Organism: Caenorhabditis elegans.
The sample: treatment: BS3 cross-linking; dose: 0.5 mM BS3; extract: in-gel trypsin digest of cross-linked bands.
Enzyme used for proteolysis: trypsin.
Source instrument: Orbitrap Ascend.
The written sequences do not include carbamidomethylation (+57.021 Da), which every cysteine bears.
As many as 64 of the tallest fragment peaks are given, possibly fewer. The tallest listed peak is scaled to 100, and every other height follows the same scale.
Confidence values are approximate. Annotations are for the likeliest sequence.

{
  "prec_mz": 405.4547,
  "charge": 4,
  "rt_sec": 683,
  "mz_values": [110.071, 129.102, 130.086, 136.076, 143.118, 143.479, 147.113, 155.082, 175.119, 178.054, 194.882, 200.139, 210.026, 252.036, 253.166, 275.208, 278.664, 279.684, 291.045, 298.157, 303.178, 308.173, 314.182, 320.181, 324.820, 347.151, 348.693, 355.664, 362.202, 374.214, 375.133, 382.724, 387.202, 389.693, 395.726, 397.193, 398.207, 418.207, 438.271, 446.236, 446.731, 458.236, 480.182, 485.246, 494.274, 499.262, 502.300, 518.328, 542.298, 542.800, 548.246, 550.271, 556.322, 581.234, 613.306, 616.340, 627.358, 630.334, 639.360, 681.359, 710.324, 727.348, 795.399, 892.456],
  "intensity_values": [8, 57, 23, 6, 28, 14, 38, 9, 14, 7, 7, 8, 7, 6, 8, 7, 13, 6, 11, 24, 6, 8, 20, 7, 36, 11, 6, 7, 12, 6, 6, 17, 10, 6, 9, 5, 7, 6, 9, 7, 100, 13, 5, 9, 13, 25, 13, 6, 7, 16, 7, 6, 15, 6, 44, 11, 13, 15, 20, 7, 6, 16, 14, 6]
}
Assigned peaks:
446.731,y8^2
129.102,y1-H2O
613.306,b5
147.113,y1
499.262,b4
298.157,y8^3
130.086,y1-NH3
727.348,b6
795.399,y7
253.166,b2-NH3
275.208,y2
355.664,b6-NH3^2
681.359,y6
398.207,y7^2
389.693,y7-NH3^2
710.324,b6-NH3
375.133,internal-PNM[+31.9898]
518.328,y5
892.456,y8
Sequence: IRNDNNPNM[+31.9898]SGVKK
ID confidence: very likely
Competing matches: none close
Molecular formula: C64H111N23O24S
Theoretical neutral mass: 1617.7893 Da
Intensity explained: 45%
Backbone bonds with an ion: 8 of 13
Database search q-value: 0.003
Taxon: Caenorhabditis elegans
Neutral mass: 1617.790 Da
Order taken from the database: I1-D4, S10-V12